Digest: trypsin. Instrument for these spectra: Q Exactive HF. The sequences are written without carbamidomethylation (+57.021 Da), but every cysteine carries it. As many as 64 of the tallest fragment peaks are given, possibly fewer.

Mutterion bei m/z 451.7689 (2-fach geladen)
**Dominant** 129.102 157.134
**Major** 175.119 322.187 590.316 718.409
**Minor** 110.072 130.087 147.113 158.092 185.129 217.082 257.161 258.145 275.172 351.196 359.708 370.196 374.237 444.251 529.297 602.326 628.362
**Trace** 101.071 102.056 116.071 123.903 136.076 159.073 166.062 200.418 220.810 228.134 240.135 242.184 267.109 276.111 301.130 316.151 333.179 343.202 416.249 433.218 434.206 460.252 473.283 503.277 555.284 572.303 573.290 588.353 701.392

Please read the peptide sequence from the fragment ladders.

At charge 2+, a precursor m/z of 451.7689 gives a neutral mass of 901.523 Da.

Start at 19.018 (water plus a proton) and follow the y series from the C-terminus:
y1 147.113: +128.095 = K
y2 275.172: +128.059 = Q
y3 374.237: +99.065 = V
y4 503.277: +129.040 = E
y5 590.316: +87.039 = S
y6 718.409: +128.093 = K
What is left from the last y ion to MH+: 184.12 = perhaps A + L/I (order unknown)

In the b series, reading runs from the N-terminus and begins at a proton (1.007):
b2 185.129: +184.122 = perhaps A + L/I (order unknown)
b ion 529.297: +344.168 = residues not identified by this step
b ion 628.362: +99.065 = V
Remaining mass between the last b ion and MH+ - H2O: 256.16 = perhaps K + Q (order unknown)

That gives [184.122]KSEVQK; these steps do not settle the rest.

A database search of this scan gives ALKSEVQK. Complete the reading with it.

AL accounts for the 184.122 gap (calc. 184.121).
Total: 901.523 Da calculated, 901.523 Da from the precursor.

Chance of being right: 99%
Peak labels: 101.07 [imm. Q] | 102.06 [imm. E] | 129.10 [y(1)-H2O] | 130.09 [y(1)-NH3] | 147.11 [y(1)] | 157.13 [a(2)] | 185.13 [b(2)] | 217.08 [SE internal] | 228.13 [VQ internal] | 242.18 [LK internal] | 257.16 [y(2)-H2O] | 258.15 [y(2)-NH3] | 275.17 [y(2)] | 316.15 [SEV internal] | 351.20 [y(6)-NH3++] | 359.71 [y(6)++] | 370.20 [b(7)-NH3++] | 374.24 [y(3)] | 416.25 [y(7)++] | 503.28 [y(4)] | 529.30 [b(5)] | 572.30 [y(5)-H2O] | 573.29 [y(5)-NH3] | 590.32 [y(5)] | 628.36 [b(6)] | 701.39 [y(6)-NH3] | 718.41 [y(6)]